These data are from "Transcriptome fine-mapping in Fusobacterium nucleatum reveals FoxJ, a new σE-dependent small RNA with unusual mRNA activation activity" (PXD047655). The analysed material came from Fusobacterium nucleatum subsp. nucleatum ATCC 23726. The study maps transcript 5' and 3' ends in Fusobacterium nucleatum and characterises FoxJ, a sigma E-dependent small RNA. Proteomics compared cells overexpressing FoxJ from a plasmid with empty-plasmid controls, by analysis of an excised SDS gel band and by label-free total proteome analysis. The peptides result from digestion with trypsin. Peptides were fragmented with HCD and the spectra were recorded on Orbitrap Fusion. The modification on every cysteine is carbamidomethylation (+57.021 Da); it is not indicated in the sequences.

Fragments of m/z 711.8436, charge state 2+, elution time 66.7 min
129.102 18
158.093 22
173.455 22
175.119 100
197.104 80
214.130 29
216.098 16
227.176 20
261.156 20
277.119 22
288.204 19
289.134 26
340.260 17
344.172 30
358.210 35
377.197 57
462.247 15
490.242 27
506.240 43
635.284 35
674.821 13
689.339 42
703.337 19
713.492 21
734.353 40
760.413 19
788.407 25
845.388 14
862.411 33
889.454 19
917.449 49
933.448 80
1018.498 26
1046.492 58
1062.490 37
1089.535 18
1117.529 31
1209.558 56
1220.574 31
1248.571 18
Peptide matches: {"GRFEAQVEEAMR": "99%"}
PTMs: none
Formula: C59H95N19O20S
Theoretical neutral mass: 1421.6721 Da
Error: +0.4 ppm
Cleavages seen: 10 of 11
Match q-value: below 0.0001
Source protein: Lysine--tRNA ligase (lysS, Q8RG52)
Residues: 425-436
Interpreted peaks: {"158.093": "y1-NH3", "175.119": "y1", "197.104": "b2-NH3", "214.130": "b2", "277.119": "int FE", "289.134": "y2-NH3", "344.172": "b3-NH3", "377.197": "y3", "462.247": "a4", "490.242": "b4", "506.240": "y4", "635.284": "y5", "674.821": "y11-NH3^2", "689.339": "b6", "703.337": "precursor-NH3^2", "734.353": "y6", "760.413": "a7", "788.407": "b7", "845.388": "y7-NH3", "862.411": "y7", "889.454": "a8", "917.449": "b8", "933.448": "y8", "1018.498": "a9", "1046.492": "b9", "1062.490": "y9", "1089.535": "a10", "1117.529": "b10", "1209.558": "y10", "1220.574": "a11", "1248.571": "b11"}